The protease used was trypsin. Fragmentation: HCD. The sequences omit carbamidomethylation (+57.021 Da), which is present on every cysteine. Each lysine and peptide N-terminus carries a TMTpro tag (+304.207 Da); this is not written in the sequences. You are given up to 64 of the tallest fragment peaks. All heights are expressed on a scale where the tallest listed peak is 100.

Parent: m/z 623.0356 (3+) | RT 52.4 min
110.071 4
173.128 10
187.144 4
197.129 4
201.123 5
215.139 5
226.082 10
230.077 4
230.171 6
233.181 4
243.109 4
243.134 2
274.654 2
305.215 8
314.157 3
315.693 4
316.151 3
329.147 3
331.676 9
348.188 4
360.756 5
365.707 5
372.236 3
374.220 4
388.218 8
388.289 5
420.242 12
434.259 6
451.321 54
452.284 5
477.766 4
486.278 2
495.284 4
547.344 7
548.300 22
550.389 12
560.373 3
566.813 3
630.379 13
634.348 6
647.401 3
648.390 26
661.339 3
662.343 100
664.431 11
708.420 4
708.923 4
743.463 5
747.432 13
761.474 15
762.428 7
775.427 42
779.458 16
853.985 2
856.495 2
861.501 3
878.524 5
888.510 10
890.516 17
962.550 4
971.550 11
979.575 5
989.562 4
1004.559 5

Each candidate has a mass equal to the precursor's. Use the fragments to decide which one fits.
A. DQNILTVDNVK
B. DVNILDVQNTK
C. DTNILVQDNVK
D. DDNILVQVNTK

A, peptide DQNILTVDNVK. Per candidate, the matched b and y ions number 12 for A, 2 for B, 6 for C and 2 for D.

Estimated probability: 0.90
Fragment assignments: b3 at 662.343; y1 at 451.321; b4 at 775.427; b2 at 548.300; y4 at 779.458; a4 at 747.432; y2 at 550.389; b1 at 420.242; y3 at 664.431; b6-H2O at 971.550; b5 at 888.510; internal TV-CO at 173.128; tag ion at 305.215; y4-NH3 at 762.428; a3 at 634.348; internal TV at 201.123; internal LT at 215.139; y5 at 878.524; y6 at 979.575; b6 at 989.562; internal DN at 230.077; internal LT-H2O at 197.129; internal QN at 243.109; internal LT-CO at 187.144; y6-NH3 at 962.550; y3-NH3 at 647.401; internal VDN at 329.147; internal TVD at 316.151; y5-NH3 at 861.501